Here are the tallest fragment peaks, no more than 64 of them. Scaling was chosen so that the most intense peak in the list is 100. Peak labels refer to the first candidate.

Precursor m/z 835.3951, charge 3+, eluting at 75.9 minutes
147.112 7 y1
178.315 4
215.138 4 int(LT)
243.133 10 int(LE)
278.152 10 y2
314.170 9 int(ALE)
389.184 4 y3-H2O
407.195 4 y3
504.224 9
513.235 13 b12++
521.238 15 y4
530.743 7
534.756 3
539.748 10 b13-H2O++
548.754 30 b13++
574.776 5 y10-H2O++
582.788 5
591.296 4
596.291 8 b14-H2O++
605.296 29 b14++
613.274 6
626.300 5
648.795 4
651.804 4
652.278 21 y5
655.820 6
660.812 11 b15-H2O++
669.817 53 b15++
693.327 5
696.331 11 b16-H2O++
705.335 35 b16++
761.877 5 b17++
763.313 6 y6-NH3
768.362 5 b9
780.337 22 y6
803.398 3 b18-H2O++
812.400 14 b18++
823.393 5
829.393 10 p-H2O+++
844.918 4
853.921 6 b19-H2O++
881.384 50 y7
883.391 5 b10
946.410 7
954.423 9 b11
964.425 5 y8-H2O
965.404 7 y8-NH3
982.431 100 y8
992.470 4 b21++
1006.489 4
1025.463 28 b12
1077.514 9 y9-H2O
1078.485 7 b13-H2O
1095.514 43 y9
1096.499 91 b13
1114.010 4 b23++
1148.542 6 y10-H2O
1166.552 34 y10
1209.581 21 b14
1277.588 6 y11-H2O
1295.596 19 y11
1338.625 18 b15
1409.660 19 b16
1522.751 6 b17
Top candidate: SSSAAGAHVDAAALEALTTQMNEMK
How sure: 99%
Theoretical neutral mass: 2503.1683 Da
Cleavages seen: 16 of 24
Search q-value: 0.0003
Neutral mass: 2503.163 Da

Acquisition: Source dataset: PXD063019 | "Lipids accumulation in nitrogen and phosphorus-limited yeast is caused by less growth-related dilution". The study's record names Yarrowia lipolytica and Rhodotorula toruloides. Sample conditions: strain: IFO0880; material: cells; method: label-free data-dependent acquisition, Orbitrap Fusion Lumos. Proteins were digested with trypsin. The fragmentation method was HCD.